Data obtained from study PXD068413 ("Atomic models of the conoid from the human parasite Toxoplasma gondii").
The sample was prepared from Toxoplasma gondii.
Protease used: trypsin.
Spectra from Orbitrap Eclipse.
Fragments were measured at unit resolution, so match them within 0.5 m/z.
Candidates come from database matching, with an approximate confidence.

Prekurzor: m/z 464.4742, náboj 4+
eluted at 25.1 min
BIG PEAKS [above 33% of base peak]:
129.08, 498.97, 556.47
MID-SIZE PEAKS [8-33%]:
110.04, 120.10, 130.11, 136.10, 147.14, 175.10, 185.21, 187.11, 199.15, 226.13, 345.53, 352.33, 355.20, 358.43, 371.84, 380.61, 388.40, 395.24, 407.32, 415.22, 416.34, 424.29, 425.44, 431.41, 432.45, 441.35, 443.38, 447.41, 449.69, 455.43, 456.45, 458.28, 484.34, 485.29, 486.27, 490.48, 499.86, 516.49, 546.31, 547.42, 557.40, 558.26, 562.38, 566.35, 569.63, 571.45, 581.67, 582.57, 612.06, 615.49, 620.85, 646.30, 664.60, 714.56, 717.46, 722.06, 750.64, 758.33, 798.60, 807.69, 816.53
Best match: IKNGDSEDFFRDQQR (prob. 0.99)
Mods: none; Chemical formula: C78H119N25O28; Error: +1.1 ppm; Bond coverage: 9 of 14; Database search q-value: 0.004; Organism: Toxoplasma gondii
Fragment ions:
  120.10 imm(F)
  175.10 y1
  395.24 b4-H2O
  498.97 y7++
  546.31 y4
  556.47 y8++
  620.85 y9++
  664.60 y10++
  722.06 y11++
  750.64 y12++
  807.69 y13++